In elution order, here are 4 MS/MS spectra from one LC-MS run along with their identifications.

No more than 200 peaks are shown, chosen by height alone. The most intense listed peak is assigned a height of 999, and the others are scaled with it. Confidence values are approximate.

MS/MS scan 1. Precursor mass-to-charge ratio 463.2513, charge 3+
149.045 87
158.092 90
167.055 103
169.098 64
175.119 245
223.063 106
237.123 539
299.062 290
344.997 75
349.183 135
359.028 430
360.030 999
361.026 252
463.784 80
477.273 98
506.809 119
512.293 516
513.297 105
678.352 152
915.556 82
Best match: QRLNPTSNKSSR
Match confidence: fairly high, 90%
PTMs: none | Error: -0.5 ppm | Backbone bonds with an ion: 5 of 11 | Measured neutral mass: 1386.732 Da
Peak identities: y1-NH3+ = 158.09, y1+ = 175.12, y3+ = 349.18, y4+ = 477.27, b4+ = 512.29, b4+ isotope = 513.30, y6+ = 678.35

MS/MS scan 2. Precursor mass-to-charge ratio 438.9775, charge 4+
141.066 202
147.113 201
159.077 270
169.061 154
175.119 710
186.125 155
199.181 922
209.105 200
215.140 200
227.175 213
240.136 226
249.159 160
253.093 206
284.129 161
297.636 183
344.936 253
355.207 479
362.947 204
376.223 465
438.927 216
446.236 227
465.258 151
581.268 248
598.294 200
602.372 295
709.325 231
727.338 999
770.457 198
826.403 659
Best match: IIEGKNNSAVEQDHAK
Match confidence: fairly high, 90%
PTMs: none | Error: +0.4 ppm | Backbone bonds with an ion: 6 of 15 | Measured neutral mass: 1751.881 Da
Peak identities: internal-SA-H2O = 141.07, y1+ = 147.11, internal-SA = 159.08, internal-GK = 186.13, a2+ = 199.18, internal-HA = 209.11, b2+ = 227.18, internal-DH = 253.09, y3+ = 355.21, y5-NH3+ = 581.27, y5+ = 598.29, y6-H2O+ = 709.33, y6+ = 727.34, y7+ = 826.40

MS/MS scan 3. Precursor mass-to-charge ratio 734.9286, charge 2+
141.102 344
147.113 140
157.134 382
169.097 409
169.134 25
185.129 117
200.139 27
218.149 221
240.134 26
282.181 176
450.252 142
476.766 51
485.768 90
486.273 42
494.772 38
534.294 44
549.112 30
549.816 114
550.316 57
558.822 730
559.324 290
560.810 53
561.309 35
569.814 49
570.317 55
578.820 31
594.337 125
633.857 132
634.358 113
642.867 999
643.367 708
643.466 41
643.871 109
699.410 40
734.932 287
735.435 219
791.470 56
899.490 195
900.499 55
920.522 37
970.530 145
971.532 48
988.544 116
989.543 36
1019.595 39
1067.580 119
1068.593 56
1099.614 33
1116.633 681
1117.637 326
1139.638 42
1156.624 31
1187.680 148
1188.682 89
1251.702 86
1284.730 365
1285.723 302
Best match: ALPAPVERTTSKAK
Match confidence: high, 99%
PTMs: none | Error: +1.2 ppm | Backbone bonds with an ion: 9 of 13 | Measured neutral mass: 1467.843 Da
Peak identities: internal-PA-CO = 141.10, y1+ = 147.11, a2+ = 157.13, internal-PA = 169.10, b2+ = 185.13, y2-H2O+ = 200.14, y2+ = 218.15, b3+ = 282.18, y10-H2O++ = 549.82, y10-H2O++ isotope = 550.32, y10++ = 558.82, y10++ isotope = 559.32, y11++ = 594.34, y12-H2O++ = 633.86, y12-H2O++ isotope = 634.36, y12++ = 642.87, y12++ isotope = 643.37, y12++ 2nd isotope = 643.87, y13++ = 699.41, p++ = 734.93, p++ isotope = 735.44, y7+ = 791.47, y8+ = 920.52, y9+ = 1019.60, y10-NH3+ = 1099.61, y10+ = 1116.63, y10+ isotope = 1117.64, y11+ = 1187.68, y11+ isotope = 1188.68, b12+ = 1251.70, y12+ = 1284.73, y12+ isotope = 1285.72

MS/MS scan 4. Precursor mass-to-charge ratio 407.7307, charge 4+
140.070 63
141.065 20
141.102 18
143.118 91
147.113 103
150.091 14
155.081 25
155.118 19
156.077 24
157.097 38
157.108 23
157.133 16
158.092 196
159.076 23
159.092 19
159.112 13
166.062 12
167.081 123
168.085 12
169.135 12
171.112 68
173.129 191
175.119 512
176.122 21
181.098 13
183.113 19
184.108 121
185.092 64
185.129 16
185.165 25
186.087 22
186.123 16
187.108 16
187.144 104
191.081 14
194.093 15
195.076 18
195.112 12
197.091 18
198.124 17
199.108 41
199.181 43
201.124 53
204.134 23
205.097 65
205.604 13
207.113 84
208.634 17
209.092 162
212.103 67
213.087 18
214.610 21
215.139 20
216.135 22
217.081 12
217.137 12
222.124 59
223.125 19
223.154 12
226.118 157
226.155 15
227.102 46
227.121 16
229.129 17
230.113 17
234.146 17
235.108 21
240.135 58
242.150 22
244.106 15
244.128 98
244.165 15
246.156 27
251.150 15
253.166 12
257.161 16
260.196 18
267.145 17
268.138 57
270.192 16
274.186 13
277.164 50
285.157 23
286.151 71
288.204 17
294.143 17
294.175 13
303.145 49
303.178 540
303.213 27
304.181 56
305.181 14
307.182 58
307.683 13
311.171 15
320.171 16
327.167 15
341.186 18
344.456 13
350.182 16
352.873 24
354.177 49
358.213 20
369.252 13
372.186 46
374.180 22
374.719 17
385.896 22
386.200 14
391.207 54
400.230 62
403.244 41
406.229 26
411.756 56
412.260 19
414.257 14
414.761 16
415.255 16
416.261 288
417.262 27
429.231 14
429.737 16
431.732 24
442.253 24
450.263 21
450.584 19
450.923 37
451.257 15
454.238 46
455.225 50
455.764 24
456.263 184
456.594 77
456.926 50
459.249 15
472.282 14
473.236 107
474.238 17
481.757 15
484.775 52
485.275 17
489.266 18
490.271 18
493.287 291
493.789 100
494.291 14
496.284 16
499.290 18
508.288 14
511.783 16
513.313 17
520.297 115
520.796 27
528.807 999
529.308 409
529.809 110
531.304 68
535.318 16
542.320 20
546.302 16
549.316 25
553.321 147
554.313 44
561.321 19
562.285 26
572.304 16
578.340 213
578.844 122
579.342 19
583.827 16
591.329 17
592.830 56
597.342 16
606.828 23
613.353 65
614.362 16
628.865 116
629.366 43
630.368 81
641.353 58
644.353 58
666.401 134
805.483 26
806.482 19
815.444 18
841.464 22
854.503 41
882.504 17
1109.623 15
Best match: DKQTVAYRLHLGAR
Match confidence: high, 99%
PTMs: none | Error: -1.1 ppm | Backbone bonds with an ion: 12 of 13 | Measured neutral mass: 1626.894 Da
Peak identities: internal-VA-CO = 143.12, y1-H2O+ = 157.11, y1-NH3+ = 158.09, internal-VA = 171.11, internal-TV-CO = 173.13, y1+ = 175.12, y1+ isotope = 176.12, internal-TV-H2O = 183.11, internal-TV = 201.12, internal-AY-CO = 207.11, y4++ = 208.63, internal-QT-H2O = 212.10, a2+ = 216.14, internal-LH-CO = 223.15, b2-H2O+ = 226.12, b2-NH3+ = 227.10, b2-H2O+ isotope = 227.12, y2-NH3+ = 229.13, internal-QT = 230.11, internal-AY = 235.11, internal-LGA = 242.15, b2+ = 244.13, y2+ = 246.16, internal-LH = 251.15, internal-KQ = 257.16, internal-RL = 270.19, y5++ = 277.16, y3-NH3+ = 286.15, y3+ = 303.18, y3+ isotope = 304.18, internal-YR = 320.17, y9+++ = 352.87, b3-H2O+ = 354.18, b3+ = 372.19, y10+++ = 385.90, internal-AYR = 391.21, y7-NH3++ = 403.24, y7++ = 411.76, y7++ isotope = 412.26, y4+ = 416.26, y4+ isotope = 417.26, b4-H2O+ = 455.23, b4+ = 473.24, b4+ isotope = 474.24, b8++ = 481.76, y8-NH3++ = 484.78, y8-NH3++ isotope = 485.28, y8++ = 493.29, y8++ isotope = 493.79, y8++ 2nd isotope = 494.29, y9-NH3++ = 520.30, y9-NH3++ isotope = 520.80, y9++ = 528.81, y9++ isotope = 529.31, y9++ 2nd isotope = 529.81, y5+ = 553.32, b5+ = 572.30, y10++ = 578.34, y10++ isotope = 578.84, y10++ 2nd isotope = 579.34, b10++ = 606.83, y11++ = 628.87, y11++ isotope = 629.37, y6+ = 666.40, y7-NH3+ = 805.48, y7-NH3+ isotope = 806.48

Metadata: The sample is from Equus caballus. The study examines systemic proteome changes in early equine pregnancy by comparing blood plasma from pregnant and non-pregnant Thoroughbred mares at day 14 after ovulation. Plasma results were aligned with proteomes of uterine fluid (histotroph) and conceptus yolk sac fluid from 14-day pregnant mares. Plasma lysed in Na2CO3 with inhibitors, sonicated, urea/thiourea denatured, reduced (DTT), alkylated (iodoacetamide), Lys-C/trypsin digested, lipids precipitated with formic acid, desalted; processed in batches of 12; LC-MS/MS on Orbitrap (Exactive Plus / Exploris 480). Proteolysis was carried out with trypsin. Frag. method: HCD.